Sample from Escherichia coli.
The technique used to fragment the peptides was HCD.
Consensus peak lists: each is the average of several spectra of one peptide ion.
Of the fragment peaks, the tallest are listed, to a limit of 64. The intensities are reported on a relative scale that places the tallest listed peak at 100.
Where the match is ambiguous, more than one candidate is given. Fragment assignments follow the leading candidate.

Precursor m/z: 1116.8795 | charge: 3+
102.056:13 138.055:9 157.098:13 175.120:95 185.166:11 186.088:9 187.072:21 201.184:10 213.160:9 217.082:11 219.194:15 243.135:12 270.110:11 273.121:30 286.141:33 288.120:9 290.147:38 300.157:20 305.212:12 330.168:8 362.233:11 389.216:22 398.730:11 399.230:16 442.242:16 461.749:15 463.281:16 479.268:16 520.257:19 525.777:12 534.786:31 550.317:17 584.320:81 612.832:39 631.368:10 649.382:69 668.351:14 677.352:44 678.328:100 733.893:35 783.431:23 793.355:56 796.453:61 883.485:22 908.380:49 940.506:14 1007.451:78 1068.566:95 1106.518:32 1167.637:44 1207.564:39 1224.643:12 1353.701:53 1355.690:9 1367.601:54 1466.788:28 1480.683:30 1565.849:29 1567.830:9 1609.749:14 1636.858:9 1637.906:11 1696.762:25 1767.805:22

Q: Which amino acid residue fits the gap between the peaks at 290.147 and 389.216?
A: Observed 99.069, residue mass 99.068, matched to valine (V).

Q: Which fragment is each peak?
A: 175.120 y(1) +R, 290.147 y(2) +D, 389.216 y(3) +V, 362.233 b(1) +[iTRAQ8plex]-G, 463.281 b(2) +T, 550.317 b(3) +S, 649.382 b(4) +V, 796.453 b(5) +F, 883.485 b(6) +S, 940.506 b(7) +G, 1068.566 b(8) +Q, 1167.637 b(9) +V, 1224.643 b(10) +G, 1353.701 b(11) +E, 1466.788 b(12) +L, 1565.849 b(13) +V, 273.121 y(2)-NH3, 631.368 b(4)-H2O, 270.110 internal ASE-H2O, 286.141 internal VGE, 288.120 internal ASE, 300.157 internal GEL, 330.168 internal SEL, 399.230 internal VGEL, 102.056 immonium E, 305.212 intact tag

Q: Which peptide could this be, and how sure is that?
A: [iTRAQ8plex]-GTSVFSGQVGELVASELC[Carbamidomethyl]TVVDDGTM[Oxidation]VDR [almost certain, 99%]